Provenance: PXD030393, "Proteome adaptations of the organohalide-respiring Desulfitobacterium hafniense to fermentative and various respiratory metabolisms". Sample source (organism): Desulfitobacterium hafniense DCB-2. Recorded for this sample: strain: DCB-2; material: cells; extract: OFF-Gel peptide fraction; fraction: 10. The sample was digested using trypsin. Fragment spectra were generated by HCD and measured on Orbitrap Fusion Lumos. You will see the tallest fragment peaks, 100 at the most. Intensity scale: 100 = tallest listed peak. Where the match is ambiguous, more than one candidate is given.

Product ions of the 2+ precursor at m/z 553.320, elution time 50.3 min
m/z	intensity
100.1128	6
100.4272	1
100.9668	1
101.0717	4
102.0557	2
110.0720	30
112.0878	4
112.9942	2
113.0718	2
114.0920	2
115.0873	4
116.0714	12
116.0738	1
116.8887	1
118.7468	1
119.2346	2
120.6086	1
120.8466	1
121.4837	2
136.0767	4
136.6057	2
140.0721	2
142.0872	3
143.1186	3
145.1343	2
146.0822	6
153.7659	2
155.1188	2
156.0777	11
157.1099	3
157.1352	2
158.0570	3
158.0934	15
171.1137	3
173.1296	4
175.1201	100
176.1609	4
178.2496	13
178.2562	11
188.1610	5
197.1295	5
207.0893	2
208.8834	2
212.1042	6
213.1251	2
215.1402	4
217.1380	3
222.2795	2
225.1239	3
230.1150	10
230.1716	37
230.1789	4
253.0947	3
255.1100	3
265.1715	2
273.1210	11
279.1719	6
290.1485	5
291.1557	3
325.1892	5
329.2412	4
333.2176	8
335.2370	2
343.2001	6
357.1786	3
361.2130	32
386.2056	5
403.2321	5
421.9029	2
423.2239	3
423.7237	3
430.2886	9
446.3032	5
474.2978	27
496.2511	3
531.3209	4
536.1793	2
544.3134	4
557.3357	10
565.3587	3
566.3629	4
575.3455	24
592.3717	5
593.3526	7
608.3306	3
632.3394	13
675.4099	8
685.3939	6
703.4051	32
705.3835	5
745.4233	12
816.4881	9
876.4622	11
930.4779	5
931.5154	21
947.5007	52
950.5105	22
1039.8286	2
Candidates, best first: {"(tmt)-MITQIDR": "99%"}
PTMs: a TMT 6/10/11-plex tag on the N-terminus
Molecular formula: C44[13C]4H85N12[15N]O14S
Calculated mass: 1104.6164 Da
Annotated peaks: 175.1201: y1+, 230.1716: intact tag, 361.2130: b1+, 703.4051: b4+, 474.2978: b2+, 575.3455: b3+, 931.5154: b6+, 158.0934: y1-NH3+, 632.3394: y5+, 745.4233: y6+, 273.1210: y2-NH3+, 557.3357: b3-H2O+, 230.1150: internal TQ, 816.4881: b5+, 333.2176: a1+, 675.4099: a4+, 343.2001: internal ITQ, 685.3939: b4-H2O+, 212.1042: internal TQ-H2O, 386.2056: y3-NH3+, 290.1485: y2+, 446.3032: a2+, 403.2321: y3+, 325.1892: internal ITQ-H2O, 197.1295: internal IT-H2O, 544.3134: parent-H2O++, 215.1402: internal IT, 101.0717: Q immonium, 112.0878: R-NH3 immonium, 157.1099: y1-H2O+, 357.1786: internal QID